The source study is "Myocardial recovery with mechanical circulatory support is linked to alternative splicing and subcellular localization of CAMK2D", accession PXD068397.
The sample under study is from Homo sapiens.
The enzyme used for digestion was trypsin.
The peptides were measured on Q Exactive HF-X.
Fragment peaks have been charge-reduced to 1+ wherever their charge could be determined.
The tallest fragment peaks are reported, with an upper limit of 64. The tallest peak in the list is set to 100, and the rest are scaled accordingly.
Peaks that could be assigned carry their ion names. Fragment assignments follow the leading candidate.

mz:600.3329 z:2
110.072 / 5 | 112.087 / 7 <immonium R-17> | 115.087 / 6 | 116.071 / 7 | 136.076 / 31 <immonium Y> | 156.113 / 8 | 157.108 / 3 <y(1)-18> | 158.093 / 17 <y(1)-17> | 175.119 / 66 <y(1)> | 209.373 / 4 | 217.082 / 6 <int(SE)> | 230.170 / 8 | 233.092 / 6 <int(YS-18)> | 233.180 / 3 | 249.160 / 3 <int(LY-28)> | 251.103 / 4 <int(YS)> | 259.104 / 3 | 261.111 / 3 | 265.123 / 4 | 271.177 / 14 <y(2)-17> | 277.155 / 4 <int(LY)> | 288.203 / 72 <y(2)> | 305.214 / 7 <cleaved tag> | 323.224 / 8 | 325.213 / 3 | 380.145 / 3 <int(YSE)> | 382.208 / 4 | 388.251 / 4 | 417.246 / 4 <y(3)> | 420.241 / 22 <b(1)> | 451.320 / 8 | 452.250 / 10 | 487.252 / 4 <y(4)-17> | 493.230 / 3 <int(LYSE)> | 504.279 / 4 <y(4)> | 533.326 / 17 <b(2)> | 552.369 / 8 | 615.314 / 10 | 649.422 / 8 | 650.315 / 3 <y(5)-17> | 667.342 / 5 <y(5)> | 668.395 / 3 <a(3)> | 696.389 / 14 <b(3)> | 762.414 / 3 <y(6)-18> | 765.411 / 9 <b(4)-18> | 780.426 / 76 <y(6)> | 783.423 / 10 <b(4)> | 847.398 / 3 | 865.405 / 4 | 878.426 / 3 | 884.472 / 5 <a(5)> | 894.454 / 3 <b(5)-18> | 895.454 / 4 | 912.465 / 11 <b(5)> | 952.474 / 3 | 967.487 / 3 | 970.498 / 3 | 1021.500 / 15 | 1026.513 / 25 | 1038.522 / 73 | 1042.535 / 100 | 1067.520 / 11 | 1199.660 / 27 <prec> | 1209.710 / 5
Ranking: {"(+304.21)-DLYSELR": 0.99}
Modified residues: a TMTpro tag on the N-terminus
Chemical formula: C47[13C]7H87N11[15N]2O17
Monoisotopic mass: 1198.6518 Da
Precursor mass error: -0.5 ppm
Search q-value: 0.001
Taxon: Homo sapiens
Observed mass: 1198.651 Da
Residues whose order the peaks leave open: none